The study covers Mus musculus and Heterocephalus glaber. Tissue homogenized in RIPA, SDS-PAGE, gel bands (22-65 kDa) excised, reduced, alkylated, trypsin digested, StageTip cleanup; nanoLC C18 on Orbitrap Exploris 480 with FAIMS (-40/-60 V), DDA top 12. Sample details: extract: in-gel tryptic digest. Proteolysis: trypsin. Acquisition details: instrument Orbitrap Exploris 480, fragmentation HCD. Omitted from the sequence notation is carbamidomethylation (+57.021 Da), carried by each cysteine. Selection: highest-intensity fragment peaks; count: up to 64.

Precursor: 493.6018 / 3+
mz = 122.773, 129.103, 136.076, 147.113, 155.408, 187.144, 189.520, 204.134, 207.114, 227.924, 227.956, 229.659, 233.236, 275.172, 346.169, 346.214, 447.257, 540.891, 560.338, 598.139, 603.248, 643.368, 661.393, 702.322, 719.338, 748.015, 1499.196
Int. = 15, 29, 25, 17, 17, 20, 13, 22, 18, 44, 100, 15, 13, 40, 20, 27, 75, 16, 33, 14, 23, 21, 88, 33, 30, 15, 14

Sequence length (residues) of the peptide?
Residue count: 14.

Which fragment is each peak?
147.113 y_1 +K, 204.134 y_2 +G, 275.172 y_3 +A, 346.214 y_4 +A, 447.257 y_5 +T, 560.338 y_6 +L, 661.393 y_7 +T, 719.338 b_6, 129.103 y_1-H2O, 643.368 y_7-H2O, 603.248 b_5-NH3, 702.322 b_6-NH3

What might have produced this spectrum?
QM(ox)KSEVVTLTAAGK
P(correct): 99%
Runners-up: none found

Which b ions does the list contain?
b6.

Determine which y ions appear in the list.
y1, y2, y3, y4, y5, y6 and y7.